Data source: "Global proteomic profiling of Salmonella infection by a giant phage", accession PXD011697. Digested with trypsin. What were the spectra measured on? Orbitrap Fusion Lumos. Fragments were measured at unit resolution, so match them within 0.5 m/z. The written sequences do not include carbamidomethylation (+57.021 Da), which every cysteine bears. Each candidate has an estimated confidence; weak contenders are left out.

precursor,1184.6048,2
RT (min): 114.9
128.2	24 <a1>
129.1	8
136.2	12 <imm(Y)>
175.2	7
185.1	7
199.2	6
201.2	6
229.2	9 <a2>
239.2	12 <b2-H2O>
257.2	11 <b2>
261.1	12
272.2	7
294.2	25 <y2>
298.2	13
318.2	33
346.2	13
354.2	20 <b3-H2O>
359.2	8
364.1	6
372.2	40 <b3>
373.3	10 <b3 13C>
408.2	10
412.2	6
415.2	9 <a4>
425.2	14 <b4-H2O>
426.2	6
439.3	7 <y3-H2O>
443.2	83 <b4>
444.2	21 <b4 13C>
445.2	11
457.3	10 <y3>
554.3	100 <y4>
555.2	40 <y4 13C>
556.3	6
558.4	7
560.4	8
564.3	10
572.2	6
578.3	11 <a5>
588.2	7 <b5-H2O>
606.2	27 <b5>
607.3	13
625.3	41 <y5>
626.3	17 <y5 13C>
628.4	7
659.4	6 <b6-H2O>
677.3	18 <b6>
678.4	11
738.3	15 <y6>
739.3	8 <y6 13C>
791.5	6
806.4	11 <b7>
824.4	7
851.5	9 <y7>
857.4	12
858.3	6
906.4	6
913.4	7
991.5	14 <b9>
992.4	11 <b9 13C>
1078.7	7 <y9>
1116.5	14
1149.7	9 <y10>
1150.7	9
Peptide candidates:
  (ac)-ITDAYAENADIANLLLAPYFK (prob. 90%)
PTMs: acetylation on the N-terminus | Calculated mass: 2367.1998 Da | Share of listed intensity explained: 69% | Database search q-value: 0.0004